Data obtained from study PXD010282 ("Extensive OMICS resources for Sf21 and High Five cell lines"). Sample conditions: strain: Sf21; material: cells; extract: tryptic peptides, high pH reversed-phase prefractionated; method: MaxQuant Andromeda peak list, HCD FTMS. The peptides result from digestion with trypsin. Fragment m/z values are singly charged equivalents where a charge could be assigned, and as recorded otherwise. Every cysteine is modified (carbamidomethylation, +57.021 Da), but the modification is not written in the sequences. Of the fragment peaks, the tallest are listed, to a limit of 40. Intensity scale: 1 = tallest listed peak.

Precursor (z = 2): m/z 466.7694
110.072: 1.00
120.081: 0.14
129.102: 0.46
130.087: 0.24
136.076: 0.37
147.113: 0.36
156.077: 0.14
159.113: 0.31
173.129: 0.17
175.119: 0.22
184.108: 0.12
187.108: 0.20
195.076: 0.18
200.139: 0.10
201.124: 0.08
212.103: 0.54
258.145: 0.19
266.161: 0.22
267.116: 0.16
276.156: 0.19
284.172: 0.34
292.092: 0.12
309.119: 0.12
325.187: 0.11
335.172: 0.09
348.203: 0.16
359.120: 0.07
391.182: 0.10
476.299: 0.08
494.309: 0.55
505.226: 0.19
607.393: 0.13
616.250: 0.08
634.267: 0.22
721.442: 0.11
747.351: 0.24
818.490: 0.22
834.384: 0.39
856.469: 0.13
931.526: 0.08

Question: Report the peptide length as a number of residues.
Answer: 8 residues in total.

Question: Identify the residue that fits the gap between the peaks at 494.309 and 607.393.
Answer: The gap comes to 113.084. The residue that fits is leucine or isoleucine (L/I), residue mass 113.084.

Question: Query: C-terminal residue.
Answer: Lysine (K).

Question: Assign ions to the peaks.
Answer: 110.072 imm. H | 129.102 y1-H2O+ | 130.087 y1-NH3+ | 147.113 y1+ | 184.108 a2+ | 195.076 b2-NH3+ | 212.103 b2+ | 266.161 y2-H2O+ | 284.172 y2+ | 309.119 b3-NH3+ | 325.187 internal PNI | 348.203 internal PIH | 476.299 y4-H2O+ | 494.309 y4+ | 607.393 y5+ | 721.442 y6+ | 818.490 y7+

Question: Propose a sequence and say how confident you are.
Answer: NPNIPIHK [99%]